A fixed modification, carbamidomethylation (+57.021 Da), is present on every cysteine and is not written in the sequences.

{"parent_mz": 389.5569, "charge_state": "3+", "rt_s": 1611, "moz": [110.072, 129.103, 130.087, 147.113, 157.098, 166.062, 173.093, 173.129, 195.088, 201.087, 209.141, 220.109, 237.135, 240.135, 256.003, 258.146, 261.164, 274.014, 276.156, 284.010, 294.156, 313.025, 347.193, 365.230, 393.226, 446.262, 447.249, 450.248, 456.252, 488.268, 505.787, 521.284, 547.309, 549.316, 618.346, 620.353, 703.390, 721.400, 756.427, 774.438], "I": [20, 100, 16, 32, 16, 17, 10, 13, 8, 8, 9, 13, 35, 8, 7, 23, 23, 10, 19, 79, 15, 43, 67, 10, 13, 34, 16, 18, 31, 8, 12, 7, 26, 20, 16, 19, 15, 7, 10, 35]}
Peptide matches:
* GVVHGVATVAEK (0.99)
Theoretical neutral mass: 1165.6455 Da | Taxon: Homo sapiens | Observed mass: 1165.649 Da | Order not shown by the fragments: G1-V2
Peak identities: 110.072 immonium H; 129.103 a2; 130.087 y1-NH3; 147.113 y1; 157.098 b2; 173.093 int. AT; 195.088 int. HG; 201.087 int. AE; 209.141 int. VH-CO; 237.135 int. VH; 258.146 y2-H2O; 276.156 y2; 294.156 int. VHG; 347.193 y3; 365.230 a4; 393.226 b4; 446.262 y4; 447.249 y9-H2O^2; 450.248 b5; 456.252 y9^2; 505.787 y10^2; 547.309 y5; 549.316 b6; 618.346 y6; 620.353 b7; 703.390 b8-H2O; 721.400 b8; 756.427 y8-H2O; 774.438 y8

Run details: Species sampled: Homo sapiens. MS2 fragmentation method: HCD.